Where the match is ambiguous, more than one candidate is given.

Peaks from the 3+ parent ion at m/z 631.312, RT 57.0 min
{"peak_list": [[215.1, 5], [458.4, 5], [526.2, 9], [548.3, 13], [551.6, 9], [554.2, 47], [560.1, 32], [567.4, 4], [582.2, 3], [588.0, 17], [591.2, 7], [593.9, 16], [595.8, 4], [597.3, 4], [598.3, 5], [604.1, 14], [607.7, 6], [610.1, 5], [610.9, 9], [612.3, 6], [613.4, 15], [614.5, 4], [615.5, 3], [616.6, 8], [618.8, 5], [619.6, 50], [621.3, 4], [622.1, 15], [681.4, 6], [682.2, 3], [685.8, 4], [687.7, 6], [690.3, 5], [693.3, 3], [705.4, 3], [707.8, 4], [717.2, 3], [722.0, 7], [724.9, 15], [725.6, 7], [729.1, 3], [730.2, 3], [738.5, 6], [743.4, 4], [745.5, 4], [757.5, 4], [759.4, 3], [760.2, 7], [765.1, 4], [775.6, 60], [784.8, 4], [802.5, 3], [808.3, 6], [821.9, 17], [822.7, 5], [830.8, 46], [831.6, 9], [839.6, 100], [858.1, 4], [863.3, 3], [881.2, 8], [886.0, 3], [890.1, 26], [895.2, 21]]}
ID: ITQTSM(ox)LGELDDHFLR - very high, 99%
Calculated monoisotopic mass: 1890.9146 Da
Share of listed intensity explained: 44%
Cleavages seen: 7 of 15
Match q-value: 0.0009
Residues the ladder does not order: M6-L7, G8-L10, D11-R16
Assigned peaks: {"y6": 802.5, "y9²⁺": 551.6, "y11²⁺": 681.4, "y12²⁺": 724.9, "y13²⁺": 775.6, "y14²⁺": 839.6, "y14³⁺": 560.1, "y15²⁺": 890.1, "y15³⁺": 593.9, "b2": 215.1, "y15-H2O²⁺": 881.2, "y4-H2O or y14-H2O³⁺": 554.2}

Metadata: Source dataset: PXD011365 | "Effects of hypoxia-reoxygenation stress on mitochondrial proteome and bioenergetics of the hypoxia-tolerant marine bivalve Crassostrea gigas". Material from Magallana gigas was analysed. Conditions of this sample: material: gill mitochondria. Digest: trypsin. Precursors were fragmented using CID. Fragment m/z values are accurate only to about 0.5.